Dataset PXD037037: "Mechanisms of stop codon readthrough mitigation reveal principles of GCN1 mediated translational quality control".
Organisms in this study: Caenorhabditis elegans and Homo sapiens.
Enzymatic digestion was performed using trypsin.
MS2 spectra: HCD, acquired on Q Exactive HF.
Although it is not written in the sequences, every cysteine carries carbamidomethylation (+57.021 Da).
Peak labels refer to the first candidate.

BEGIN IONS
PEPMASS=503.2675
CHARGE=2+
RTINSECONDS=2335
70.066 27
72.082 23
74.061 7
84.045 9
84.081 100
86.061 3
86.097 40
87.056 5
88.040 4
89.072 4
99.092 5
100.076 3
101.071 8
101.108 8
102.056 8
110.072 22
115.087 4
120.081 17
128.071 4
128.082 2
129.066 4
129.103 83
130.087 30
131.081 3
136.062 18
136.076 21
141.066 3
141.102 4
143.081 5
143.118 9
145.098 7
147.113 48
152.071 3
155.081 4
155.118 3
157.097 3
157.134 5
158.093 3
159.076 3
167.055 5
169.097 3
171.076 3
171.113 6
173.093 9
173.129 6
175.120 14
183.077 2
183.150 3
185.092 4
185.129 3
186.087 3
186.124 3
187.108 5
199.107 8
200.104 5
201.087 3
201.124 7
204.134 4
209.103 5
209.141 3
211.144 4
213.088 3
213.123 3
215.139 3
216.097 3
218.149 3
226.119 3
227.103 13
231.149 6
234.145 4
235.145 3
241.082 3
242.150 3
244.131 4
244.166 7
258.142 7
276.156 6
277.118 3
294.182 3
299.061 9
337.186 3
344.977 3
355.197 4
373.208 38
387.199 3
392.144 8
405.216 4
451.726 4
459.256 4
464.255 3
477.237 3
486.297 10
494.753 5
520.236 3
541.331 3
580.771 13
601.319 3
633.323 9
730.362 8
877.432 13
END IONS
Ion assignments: y1+ +K = 147.11 | y2+ +E = 276.16 | y3+ +P = 373.21 | y4+ +L = 486.30 | y5+ +D = 601.32 | y6+ +E = 730.36 | y7+ +F = 877.43 | b3+ +KFE = 405.22 | b4+ +D = 520.24 | b5+ +L = 633.32 | y1-H2O+ = 129.10 | y1-NH3+ = 130.09 | y2-H2O+ = 258.14 | y3-H2O+ = 355.20 | b3-H2O+ = 387.20 | a1+ = 101.11 | precursor-NH3++ = 494.75 | int. FED = 392.14 | imm(P) = 70.07 | imm(E-H2O) = 84.05 | imm(K-NH3) = 84.08 | imm(L/I) = 86.10 | imm(D) = 88.04 | imm(E) = 102.06 | imm(F) = 120.08
Likeliest peptide: KFEDLPEK
Posterior probability: 0.99
Theoretical neutral mass: 1004.5179 Da; Precursor mass error: +2.6 ppm; Matched intensity: 55%; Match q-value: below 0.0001; Protein: Adenylosuccinate synthetase (adss-1, P91134); Protein positions: 417-424; Species: Caenorhabditis elegans; Measured neutral mass: 1004.520 Da; Residues whose order the peaks leave open: none